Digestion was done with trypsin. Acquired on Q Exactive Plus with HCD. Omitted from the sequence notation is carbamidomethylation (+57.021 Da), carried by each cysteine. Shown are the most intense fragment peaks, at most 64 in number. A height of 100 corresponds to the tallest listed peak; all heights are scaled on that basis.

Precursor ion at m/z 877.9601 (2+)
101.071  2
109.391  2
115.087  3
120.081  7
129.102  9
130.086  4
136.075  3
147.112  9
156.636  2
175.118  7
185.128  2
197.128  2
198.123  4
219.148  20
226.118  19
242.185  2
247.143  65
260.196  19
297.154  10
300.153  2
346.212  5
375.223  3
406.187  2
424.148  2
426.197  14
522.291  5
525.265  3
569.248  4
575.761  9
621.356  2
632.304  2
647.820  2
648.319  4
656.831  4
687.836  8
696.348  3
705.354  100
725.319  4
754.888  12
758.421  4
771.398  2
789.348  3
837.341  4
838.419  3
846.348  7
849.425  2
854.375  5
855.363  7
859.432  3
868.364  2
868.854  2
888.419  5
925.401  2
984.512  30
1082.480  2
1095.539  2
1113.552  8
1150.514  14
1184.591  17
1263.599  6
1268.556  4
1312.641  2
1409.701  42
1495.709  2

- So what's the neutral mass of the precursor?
  1753.906 Da = 2 × (m/z − 1.00728).

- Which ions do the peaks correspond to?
  147.11 y_1 +K, 260.20 y_2 +I, 375.22 y_3 +D, 522.29 y_4 +F, 621.36 y_5 +V, 758.42 y_6 +H, 984.51 y_8 +PE, 1113.55 y_9 +E, 1184.59 y_10 +A, 1312.64 y_11 +Q, 656.83 y_11++, 1409.70 y_12 +P, 705.35 y_12++, 754.89 y_13++ +V, 247.14 b_2 +VF, 346.21 b_3 +V, 771.40 b_7, 1495.71 b_13, 129.10 y_1-H2O, 130.09 y_1-NH3, 242.19 y_2-H2O, 1095.54 y_9-H2O, 647.82 y_11-H2O++, 648.32 y_11-NH3++, 696.35 y_12-H2O++, 219.15 a_2, 197.13 internal VP, 198.12 internal PQ-CO, 226.12 internal PQ, 297.15 internal PQA, 426.20 internal PQAE, 725.32 internal PEHVFD, 101.07 Q immonium, 120.08 F immonium

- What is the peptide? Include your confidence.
  1. VFVPQAEPEHVFDIK	secure

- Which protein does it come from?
  Pentacotripeptide-repeat region of PRORP domain-containing protein (AXG93_154s1570, A0A176VJV0), residues 75 to 89; the same sequence is also encoded elsewhere (other genes: 1).

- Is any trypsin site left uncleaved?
  No site was missed.